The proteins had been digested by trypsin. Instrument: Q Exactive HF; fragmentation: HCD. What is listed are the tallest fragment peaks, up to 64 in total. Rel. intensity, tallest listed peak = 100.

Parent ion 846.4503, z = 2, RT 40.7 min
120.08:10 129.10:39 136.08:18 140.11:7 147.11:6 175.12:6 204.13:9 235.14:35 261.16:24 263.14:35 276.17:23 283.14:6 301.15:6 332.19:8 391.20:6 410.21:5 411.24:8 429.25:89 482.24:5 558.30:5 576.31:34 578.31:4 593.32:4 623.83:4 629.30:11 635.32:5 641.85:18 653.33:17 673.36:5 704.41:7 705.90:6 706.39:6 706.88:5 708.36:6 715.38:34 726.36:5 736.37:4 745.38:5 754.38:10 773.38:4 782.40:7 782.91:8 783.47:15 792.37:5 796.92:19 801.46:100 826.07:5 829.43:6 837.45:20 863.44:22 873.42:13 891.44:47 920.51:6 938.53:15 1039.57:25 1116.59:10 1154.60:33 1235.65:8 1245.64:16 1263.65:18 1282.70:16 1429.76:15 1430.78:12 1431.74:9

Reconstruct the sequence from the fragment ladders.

For the precursor at m/z 846.4503 in charge state 2+, the neutral mass is 1690.886 Da.

The y series goes from the C-terminus, and its starting value is water plus a proton (19.018):
y1 147.11: +128.09 = K
y2 204.13: +57.02 = G
y3 261.16: +57.03 = G
y4 332.19: +71.03 = A
y5 429.25: +97.06 = P
y6 576.31: +147.06 = F
y7 704.41: +128.10 = K
y8 801.46: +97.05 = P
y9 938.53: +137.07 = H
y10 1039.57: +101.04 = T
y11 1154.60: +115.03 = D
y12 1282.70: +128.10 = K
y13 1429.76: +147.06 = F
From the last y ion up to MH+: 262.13 = a gap (could be V + Y, in either order)

Starting from a proton (1.007), the b series reads from the N-terminus:
b2 263.14: +262.13 = a gap (could be V + Y, in either order)
b3 410.21: +147.07 = F
b5 653.33: +243.12 = a gap (could be D + K, or G + W, or R + S, in either order)
b6 754.38: +101.05 = T
b7 891.44: +137.06 = H
b9 1116.59: +225.15 = a gap (could be K + P, in either order)
b10 1263.65: +147.06 = F
b12 1431.74: +168.09 = a gap (could be A + P, in either order)
Last b ion to whole peptide (MH+, less water): 242.14 = a gap (could be E + L/I, or K + N, in either order)

Result: [gap 262.13]FKDTHPKFPAGGK, incomplete where a mass is shown.

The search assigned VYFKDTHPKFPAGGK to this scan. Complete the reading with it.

262.13 = VY (calculated 262.132)
Total: 1690.883 Da calculated, 1690.886 Da from the precursor.

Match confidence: 0.99
Ion assignments: {"y1": 147.11, "y2": 204.13, "y3": 261.16, "y4": 332.19, "y5": 429.25, "y6": 576.31, "y7": 704.41, "y8": 801.46, "y9": 938.53, "y10": 1039.57, "y11": 1154.60, "y12": 1282.70, "y12++": 641.85, "y13": 1429.76, "y13++": 715.38, "y14++": 796.92, "b2": 263.14, "b3": 410.21, "b5": 653.33, "b6": 754.38, "b7": 891.44, "b9": 1116.59, "b10": 1263.65, "b12": 1431.74, "y1-H2O": 129.10, "y13-NH3++": 706.88, "b5-H2O": 635.32, "b6-H2O": 736.37, "b7-H2O": 873.42, "b10-H2O": 1245.64, "a2": 235.14, "a7": 863.44, "a10": 1235.65, "prec-H2O++": 837.45, "FK internal": 276.17, "PAGG internal": 283.14, "FKD internal": 391.20, "KDTH internal": 482.24, "immonium F": 120.08, "immonium Y": 136.08}